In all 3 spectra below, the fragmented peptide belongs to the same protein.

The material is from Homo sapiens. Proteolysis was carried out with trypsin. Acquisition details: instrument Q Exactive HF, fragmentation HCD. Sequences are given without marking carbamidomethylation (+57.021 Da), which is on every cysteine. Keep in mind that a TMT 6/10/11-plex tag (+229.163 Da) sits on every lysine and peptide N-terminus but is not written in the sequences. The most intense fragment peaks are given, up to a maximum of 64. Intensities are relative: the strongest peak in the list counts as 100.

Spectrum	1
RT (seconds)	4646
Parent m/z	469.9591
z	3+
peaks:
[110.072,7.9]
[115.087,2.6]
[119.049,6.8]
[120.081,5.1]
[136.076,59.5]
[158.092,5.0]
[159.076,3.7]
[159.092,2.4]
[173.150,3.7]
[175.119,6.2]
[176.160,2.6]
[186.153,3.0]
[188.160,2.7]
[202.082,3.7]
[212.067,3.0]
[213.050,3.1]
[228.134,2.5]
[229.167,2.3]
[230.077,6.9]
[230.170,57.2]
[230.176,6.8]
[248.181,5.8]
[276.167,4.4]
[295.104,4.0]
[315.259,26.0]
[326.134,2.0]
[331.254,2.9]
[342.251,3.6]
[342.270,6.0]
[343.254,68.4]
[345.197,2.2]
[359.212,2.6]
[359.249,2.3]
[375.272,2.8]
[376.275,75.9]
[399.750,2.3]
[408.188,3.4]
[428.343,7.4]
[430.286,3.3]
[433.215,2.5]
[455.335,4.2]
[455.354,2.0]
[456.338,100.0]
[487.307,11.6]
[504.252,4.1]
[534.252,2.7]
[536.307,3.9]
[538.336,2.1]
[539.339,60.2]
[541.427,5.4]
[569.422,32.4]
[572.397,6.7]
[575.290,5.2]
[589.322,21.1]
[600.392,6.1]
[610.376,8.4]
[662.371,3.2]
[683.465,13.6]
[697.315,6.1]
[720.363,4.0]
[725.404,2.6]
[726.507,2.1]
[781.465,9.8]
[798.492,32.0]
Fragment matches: y1 376.275, y2 539.339, y3 610.376, y4 725.404, b1 343.254, b2 456.338, b3 569.422, b4 683.465, b5 798.492, y1-NH3 359.249, b5-NH3 781.465, a1 315.259, a2 428.343, a3 541.427, internal-ND-CO 202.082, internal-IN 228.134, internal-ND 230.077, Y immonium 136.076, intact tag 230.170
Best candidate: ILINDAYK (near certain)
Probably co-isolated: ISGLIYEETR (3+), giving y1 175.119, y2 276.167, b2 430.286, b3 487.307, y4 534.252, b4 600.392, y5 697.315

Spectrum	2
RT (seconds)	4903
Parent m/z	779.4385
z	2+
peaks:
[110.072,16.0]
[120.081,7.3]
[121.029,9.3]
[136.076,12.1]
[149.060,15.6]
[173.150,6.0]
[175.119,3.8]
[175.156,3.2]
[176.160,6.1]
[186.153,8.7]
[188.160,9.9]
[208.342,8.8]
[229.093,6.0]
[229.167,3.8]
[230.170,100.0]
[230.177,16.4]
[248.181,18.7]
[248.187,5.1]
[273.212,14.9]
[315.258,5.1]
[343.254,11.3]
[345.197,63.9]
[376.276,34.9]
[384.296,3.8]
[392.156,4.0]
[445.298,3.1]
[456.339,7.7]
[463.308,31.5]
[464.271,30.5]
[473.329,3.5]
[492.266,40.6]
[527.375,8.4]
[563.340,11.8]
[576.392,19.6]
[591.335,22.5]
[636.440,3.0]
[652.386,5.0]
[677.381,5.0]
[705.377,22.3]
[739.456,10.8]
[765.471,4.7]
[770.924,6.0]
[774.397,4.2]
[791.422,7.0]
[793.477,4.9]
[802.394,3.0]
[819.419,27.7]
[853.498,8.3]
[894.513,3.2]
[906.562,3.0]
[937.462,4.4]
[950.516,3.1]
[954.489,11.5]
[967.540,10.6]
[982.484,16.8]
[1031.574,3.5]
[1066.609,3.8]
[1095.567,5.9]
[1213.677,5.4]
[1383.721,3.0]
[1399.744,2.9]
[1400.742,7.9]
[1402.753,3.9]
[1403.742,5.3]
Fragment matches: y1 376.276, y2 463.308, y3 576.392, y4 739.456, y5 853.498, y6 967.540, y7 1066.609, y8 1213.677, b1 345.197, b2 492.266, b3 591.335, b4 705.377, b5 819.419, b6 982.484, b7 1095.567, y2-H2O 445.298, y6-NH3 950.516, b5-NH3 802.394, a2 464.271, a3 563.340, a4 677.381, a5 791.422, a6 954.489, precursor-NH3(2+) 770.924, internal-NN 229.093, internal-NNY 392.156, F immonium 120.081, Y immonium 136.076, intact tag 230.170
Best candidate: DFVNNYLSK (near certain)

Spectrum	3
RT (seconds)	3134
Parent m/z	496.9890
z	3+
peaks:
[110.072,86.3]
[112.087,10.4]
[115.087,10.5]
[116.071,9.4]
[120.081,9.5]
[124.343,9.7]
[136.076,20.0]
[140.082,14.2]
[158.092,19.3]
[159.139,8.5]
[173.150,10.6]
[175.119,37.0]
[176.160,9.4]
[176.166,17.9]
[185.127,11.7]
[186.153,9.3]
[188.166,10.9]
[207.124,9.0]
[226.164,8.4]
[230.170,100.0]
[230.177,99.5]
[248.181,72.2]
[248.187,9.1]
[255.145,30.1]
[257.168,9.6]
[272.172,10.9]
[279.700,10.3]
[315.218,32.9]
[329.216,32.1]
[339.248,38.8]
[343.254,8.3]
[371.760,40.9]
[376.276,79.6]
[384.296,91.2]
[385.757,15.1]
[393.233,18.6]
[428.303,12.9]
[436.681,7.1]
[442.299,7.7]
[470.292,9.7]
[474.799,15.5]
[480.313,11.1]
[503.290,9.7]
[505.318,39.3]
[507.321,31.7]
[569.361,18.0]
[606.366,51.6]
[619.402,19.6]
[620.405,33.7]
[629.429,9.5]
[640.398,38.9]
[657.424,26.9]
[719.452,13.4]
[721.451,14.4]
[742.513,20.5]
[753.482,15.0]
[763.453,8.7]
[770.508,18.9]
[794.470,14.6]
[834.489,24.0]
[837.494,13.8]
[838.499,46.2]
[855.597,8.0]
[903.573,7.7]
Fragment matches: y1 376.276, y2 505.318, y3 606.366, y4 719.452, y6 903.573, b4 657.424, b4(2+) 329.216, b5 770.508, b5(2+) 385.757, b6(2+) 442.299, b2-NH3 470.292, b3-NH3 569.361, b4-NH3 640.398, b5-NH3 753.482, a4 629.429, a5 742.513, R-NH3 immonium 112.087, intact tag 230.170
Best candidate: RTVALLTEK (near certain)

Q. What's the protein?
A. Mitochondrial inner membrane m-AAA protease component AFG3L2 (AFG3L2, Q9Y4W6).

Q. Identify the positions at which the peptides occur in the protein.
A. DFVNNYLSK (174-182), ILINDAYK (703-710), RTVALLTEK (711-719).

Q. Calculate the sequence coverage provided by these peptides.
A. The peptides include 26 of the 797 residues of the protein (3%).